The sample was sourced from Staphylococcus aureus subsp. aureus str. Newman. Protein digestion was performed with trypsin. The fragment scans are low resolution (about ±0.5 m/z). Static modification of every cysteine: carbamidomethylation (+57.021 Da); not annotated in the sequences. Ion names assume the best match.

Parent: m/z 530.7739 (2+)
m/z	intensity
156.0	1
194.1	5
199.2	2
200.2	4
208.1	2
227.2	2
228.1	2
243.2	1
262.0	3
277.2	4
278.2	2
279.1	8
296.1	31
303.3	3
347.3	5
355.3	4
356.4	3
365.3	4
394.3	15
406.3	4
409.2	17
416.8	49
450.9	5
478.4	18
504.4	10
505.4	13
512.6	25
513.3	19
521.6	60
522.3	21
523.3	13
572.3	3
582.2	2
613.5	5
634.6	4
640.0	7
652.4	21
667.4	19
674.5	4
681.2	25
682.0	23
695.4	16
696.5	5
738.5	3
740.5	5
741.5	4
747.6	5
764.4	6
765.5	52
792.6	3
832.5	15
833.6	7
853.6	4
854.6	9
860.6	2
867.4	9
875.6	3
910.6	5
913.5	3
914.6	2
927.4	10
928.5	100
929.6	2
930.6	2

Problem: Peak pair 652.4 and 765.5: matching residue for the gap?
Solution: The peaks are 113.1 apart, matching leucine or isoleucine (L/I) with residue mass 113.1.

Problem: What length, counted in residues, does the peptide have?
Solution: 9 residues long.

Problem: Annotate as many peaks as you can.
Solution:
296.1: y2 +YN
409.2: y3 +L
667.4: y5 +EE
867.4: y7 +TV
194.1: b2 +GK[Label:13C(6)15N(2)]
394.3: b4 +TV
652.4: b6 +EE
765.5: b7 +L
928.5: b8 +Y
279.1: y2-NH3
277.2: b3-H2O
505.4: b5-H2O
910.6: b8-H2O
521.6: precursor-H2O++
929.6: b8 isotope

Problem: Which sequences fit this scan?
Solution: GK[Label:13C(6)15N(2)]TVEELYN (99%)

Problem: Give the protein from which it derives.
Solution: Small ribosomal subunit protein uS5 (rpsE, P66578), residues 158 to 166.

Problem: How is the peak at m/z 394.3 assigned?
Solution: The signal at m/z 394.3 is annotated b4: the first 4 residues (GKTV), charge 1+.

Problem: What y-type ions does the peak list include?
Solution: y2, y3, y5 and y7.

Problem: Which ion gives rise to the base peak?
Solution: Ion: b8. m/z: 928.5. Corresponds to the first 8 residues (GKTVEELY), charge 1+.